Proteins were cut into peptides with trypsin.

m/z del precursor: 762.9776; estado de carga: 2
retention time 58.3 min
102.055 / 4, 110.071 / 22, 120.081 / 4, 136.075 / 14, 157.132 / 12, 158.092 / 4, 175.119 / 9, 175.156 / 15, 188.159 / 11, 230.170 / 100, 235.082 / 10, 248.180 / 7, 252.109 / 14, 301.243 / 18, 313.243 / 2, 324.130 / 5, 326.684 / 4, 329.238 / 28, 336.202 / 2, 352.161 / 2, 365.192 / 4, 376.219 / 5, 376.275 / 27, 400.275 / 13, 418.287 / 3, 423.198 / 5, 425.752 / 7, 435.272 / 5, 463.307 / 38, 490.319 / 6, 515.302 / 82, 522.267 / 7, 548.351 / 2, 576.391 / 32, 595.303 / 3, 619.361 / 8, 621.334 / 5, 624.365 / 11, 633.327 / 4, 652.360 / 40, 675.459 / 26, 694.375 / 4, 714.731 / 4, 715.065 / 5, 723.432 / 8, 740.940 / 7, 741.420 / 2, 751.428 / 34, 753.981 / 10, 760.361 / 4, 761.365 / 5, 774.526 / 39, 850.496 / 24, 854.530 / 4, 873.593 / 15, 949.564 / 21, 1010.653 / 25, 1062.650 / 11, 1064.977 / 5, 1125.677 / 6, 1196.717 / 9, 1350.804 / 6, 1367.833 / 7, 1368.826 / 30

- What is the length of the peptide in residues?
  It contains 10 residues.

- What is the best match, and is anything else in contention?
  [TMT6plex]-VADHVVVISK[TMT6plex]
Confidence: near certain, 99%
Other possibilities: none

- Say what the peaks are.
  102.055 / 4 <?>, 110.071 / 22 <immonium H>, 120.081 / 4 <?>, 136.075 / 14 <?>, 157.132 / 12 <?>, 158.092 / 4 <?>, 175.119 / 9 <?>, 175.156 / 15 <?>, 188.159 / 11 <?>, 230.170 / 100 <tag ion>, 235.082 / 10 <?>, 248.180 / 7 <?>, 252.109 / 14 <?>, 301.243 / 18 <a1>, 313.243 / 2 <?>, 324.130 / 5 <int(ADH)>, 326.684 / 4 <?>, 329.238 / 28 <b1>, 336.202 / 2 <int(HVV)>, 352.161 / 2 <int(DHV)>, 365.192 / 4 <?>, 376.219 / 5 <b5(2+)>, 376.275 / 27 <y1>, 400.275 / 13 <b2>, 418.287 / 3 <?>, 423.198 / 5 <int(ADHV)>, 425.752 / 7 <b6(2+)>, 435.272 / 5 <int(HVVV)>, 463.307 / 38 <y2>, 490.319 / 6 <?>, 515.302 / 82 <b3>, 522.267 / 7 <?>, 548.351 / 2 <?>, 576.391 / 32 <y3>, 595.303 / 3 <?>, 619.361 / 8 <?>, 621.334 / 5 <?>, 624.365 / 11 <a4>, 633.327 / 4 <?>, 652.360 / 40 <b4>, 675.459 / 26 <y4>, 694.375 / 4 <?>, 714.731 / 4 <?>, 715.065 / 5 <?>, 723.432 / 8 <a5>, 740.940 / 7 <?>, 741.420 / 2 <?>, 751.428 / 34 <b5>, 753.981 / 10 <?>, 760.361 / 4 <?>, 761.365 / 5 <?>, 774.526 / 39 <y5>, 850.496 / 24 <b6>, 854.530 / 4 <?>, 873.593 / 15 <y6>, 949.564 / 21 <b7>, 1010.653 / 25 <y7>, 1062.650 / 11 <b8>, 1064.977 / 5 <?>, 1125.677 / 6 <y8>, 1196.717 / 9 <y9>, 1350.804 / 6 <?>, 1367.833 / 7 <?>, 1368.826 / 30 <?>